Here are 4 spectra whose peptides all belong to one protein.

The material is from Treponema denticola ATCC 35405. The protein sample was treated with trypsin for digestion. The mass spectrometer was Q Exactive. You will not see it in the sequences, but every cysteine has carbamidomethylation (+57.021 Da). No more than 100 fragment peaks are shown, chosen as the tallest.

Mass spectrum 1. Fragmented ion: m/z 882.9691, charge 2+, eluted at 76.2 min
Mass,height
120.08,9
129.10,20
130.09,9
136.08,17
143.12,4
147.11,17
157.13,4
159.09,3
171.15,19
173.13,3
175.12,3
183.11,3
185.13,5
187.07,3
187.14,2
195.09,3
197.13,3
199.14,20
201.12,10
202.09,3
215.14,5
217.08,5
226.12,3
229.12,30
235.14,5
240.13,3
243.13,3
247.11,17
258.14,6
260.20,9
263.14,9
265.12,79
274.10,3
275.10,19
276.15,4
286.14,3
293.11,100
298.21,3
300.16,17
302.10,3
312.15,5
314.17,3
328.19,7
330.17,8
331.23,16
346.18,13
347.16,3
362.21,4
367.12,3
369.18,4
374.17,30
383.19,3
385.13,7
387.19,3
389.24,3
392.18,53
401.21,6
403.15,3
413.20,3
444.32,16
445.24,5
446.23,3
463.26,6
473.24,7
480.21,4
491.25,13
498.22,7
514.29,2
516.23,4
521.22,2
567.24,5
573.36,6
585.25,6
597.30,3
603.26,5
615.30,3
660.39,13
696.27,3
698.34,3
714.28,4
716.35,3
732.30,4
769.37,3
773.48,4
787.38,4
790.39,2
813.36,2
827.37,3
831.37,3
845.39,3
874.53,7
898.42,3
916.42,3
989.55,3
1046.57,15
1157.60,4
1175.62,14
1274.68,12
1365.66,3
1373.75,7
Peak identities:
- 129.10: y1-H2O
- 130.09: y1-NH3
- 136.08: immonium Y
- 147.11: y1
- 157.13: IA-CO internal
- 171.15: VV-CO internal
- 173.13: LS-CO internal
- 183.11: LS-H2O internal
- 185.13: IA internal
- 187.07: EG internal
- 187.14: TL-CO internal
- 197.13: TL-H2O internal
- 199.14: VV internal
- 201.12: LS internal
- 215.14: TL internal
- 217.08: DT internal
- 229.12: VE internal
- 235.14: YV-CO internal
- 243.13: EI internal
- 260.20: y2
- 263.14: YV internal
- 265.12: a2
- 274.10: GDT internal
- 275.10: b2-H2O
- 286.14: VEG internal
- 293.11: b2
- 298.21: VVV internal
- 302.10: EGD internal
- 312.15: DTL-H2O internal
- 314.17: EIA internal
- 328.19: VVE internal
- 330.17: DTL internal
- 331.23: y3
- 362.21: YVV internal
- 374.17: b3-H2O
- 387.19: GDTL internal
- 392.18: b3
- 403.15: EGDT internal
- 444.32: y4
- 463.26: a4
- 473.24: b4-H2O
- 491.25: b4
- 573.36: y5
- 660.39: y6
- 773.48: y7
- 874.53: y8
- 989.55: y9
- 1046.57: y10
- 1157.60: y11-H2O
- 1175.62: y11
- 1274.68: y12
- 1373.75: y13
Putative peptide: EYVVVEGDTLSEIALK
Match confidence: 99%
Could also be: nothing close

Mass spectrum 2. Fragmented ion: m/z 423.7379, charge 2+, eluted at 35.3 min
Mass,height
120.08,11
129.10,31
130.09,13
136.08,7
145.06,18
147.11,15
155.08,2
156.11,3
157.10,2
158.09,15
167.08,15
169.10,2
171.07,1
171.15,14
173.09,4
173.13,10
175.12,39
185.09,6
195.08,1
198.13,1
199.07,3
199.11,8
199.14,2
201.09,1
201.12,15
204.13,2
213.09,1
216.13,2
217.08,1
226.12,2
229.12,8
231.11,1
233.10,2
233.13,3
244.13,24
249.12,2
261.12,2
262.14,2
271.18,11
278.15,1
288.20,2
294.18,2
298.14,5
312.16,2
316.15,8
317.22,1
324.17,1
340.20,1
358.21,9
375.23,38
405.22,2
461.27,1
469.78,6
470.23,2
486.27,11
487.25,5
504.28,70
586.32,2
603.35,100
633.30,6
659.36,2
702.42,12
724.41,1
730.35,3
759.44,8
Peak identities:
- 129.10: GV-CO internal
- 145.06: b2
- 157.10: GV internal
- 158.09: y1-NH3
- 171.15: VV-CO internal
- 173.13: SL-CO internal
- 175.12: y1
- 199.07: ES-H2O internal
- 199.14: VV internal
- 201.12: SL internal
- 216.13: a3
- 217.08: ES internal
- 226.12: b3-H2O
- 229.12: VE internal
- 244.13: b3
- 271.18: y2-NH3
- 288.20: y2
- 298.14: VES-H2O internal
- 316.15: VES internal
- 358.21: y3-NH3
- 375.23: y3
- 486.27: y4-H2O
- 487.25: y4-NH3
- 504.28: y4
- 586.32: y5-NH3
- 603.35: y5
- 702.42: y6
- 759.44: y7
Putative peptide: SGVVESLR
Match confidence: 99%
Could also be: nothing close

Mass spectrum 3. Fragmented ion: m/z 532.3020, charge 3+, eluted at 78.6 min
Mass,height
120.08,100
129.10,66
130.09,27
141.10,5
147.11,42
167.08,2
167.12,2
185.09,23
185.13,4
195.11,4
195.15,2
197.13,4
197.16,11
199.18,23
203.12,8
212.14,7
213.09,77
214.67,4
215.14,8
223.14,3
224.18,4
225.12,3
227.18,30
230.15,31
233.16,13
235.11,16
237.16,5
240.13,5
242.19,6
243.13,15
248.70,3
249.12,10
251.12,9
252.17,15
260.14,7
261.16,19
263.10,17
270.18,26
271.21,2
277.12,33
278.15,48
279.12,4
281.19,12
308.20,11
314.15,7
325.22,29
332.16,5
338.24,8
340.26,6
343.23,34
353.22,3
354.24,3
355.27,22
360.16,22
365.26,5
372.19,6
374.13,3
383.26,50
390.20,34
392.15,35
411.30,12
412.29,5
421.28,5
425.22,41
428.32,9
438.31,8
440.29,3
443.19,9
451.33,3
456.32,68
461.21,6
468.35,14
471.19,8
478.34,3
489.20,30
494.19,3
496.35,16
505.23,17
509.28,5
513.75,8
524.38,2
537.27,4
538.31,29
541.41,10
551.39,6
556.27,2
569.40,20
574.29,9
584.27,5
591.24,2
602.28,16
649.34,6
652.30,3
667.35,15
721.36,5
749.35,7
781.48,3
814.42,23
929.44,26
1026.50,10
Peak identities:
- 120.08: immonium F
- 129.10: y1-H2O
- 130.09: y1-NH3
- 147.11: y1
- 212.14: b2-H2O
- 230.15: b2
- 260.14: y2-H2O
- 278.15: y2
- 325.22: b3-H2O
- 340.26: LLI internal
- 343.23: b3
- 355.27: KLL internal
- 360.16: PDF internal
- 372.19: FEL-H2O internal
- 374.13: DFE-H2O internal
- 390.20: FEL internal
- 392.15: DFE internal
- 425.22: y3
- 428.32: a4
- 438.31: b4-H2O
- 456.32: b4
- 468.35: KLLI internal
- 489.20: PDFE internal
- 505.23: DFEL internal
- 513.75: y8²⁺
- 537.27: FELF internal
- 538.31: y4
- 541.41: a5
- 551.39: b5-H2O
- 569.40: b5
- 602.28: PDFEL internal
- 649.34: y5-H2O
- 667.35: y5
- 749.35: PDFELF internal
- 781.48: b7
- 814.42: y6
- 929.44: y7
- 1026.50: y8
Putative peptide: TKLLIPDFELFMK
Match confidence: 99%
Could also be: nothing close

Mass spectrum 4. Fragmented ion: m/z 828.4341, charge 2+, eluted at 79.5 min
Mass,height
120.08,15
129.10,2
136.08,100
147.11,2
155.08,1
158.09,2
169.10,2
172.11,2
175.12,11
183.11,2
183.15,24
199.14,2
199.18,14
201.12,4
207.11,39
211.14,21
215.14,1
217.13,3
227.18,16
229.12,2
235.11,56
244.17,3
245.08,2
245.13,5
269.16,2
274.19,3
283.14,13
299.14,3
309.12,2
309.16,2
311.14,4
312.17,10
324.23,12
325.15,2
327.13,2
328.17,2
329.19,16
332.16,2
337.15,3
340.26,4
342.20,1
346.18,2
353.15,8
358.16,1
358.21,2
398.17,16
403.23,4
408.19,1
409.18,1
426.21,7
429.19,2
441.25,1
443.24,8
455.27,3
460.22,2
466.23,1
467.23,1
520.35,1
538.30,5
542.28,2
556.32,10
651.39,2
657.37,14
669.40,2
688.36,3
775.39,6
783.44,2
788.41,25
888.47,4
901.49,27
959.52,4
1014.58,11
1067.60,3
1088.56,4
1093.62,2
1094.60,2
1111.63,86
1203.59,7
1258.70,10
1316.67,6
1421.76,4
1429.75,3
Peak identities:
- 120.08: immonium F
- 136.08: immonium Y
- 155.08: PG internal
- 158.09: y1-NH3
- 175.12: y1
- 183.15: PI-CO internal
- 207.11: a2
- 211.14: PI internal
- 215.14: TL internal
- 217.13: FP-CO internal
- 235.11: b2
- 245.13: FP internal
- 283.14: YF-CO internal
- 299.14: YY-CO internal
- 311.14: YF internal
- 312.17: y3-NH3
- 324.23: PII internal
- 327.13: YY internal
- 328.17: IMT-H2O internal
- 329.19: y3
- 346.18: IMT internal
- 358.21: FPI internal
- 398.17: b3
- 408.19: YFP internal
- 426.21: y4-NH3
- 443.24: y4
- 455.27: PIIM internal
- 460.22: MTLN internal
- 556.32: y5
- 657.37: y6
- 669.40: PIIMTL internal
- 788.41: y7
- 901.49: y8
- 1014.58: y9
- 1093.62: y10-H2O
- 1094.60: y10-NH3
- 1111.63: y10
- 1258.70: y11
- 1421.76: y12
Putative peptide: AYYFPIIMTLNPGR
Match confidence: 99%
Could also be: nothing close
Likely also present: IIILDEALSGLDEVR/2 at m/z 828.47, with b2 227.18, y2 274.19, b3 340.26, y3 403.23, y6 688.36, y7 775.39, y8 888.47, y9 959.52, y10 1088.56, y11 1203.59, y12 1316.67, y13 1429.75

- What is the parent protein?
  LysM domain protein (TDE_0018, Q73RR7).

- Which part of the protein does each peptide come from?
  EYVVVEGDTLSEIALK (69-84), AYYFPIIMTLNPGR (92-105), TKLLIPDFELFMK (116-128), SGVVESLR (153-160).

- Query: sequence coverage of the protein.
  The covered part amounts to 51 of 166 residues (31%).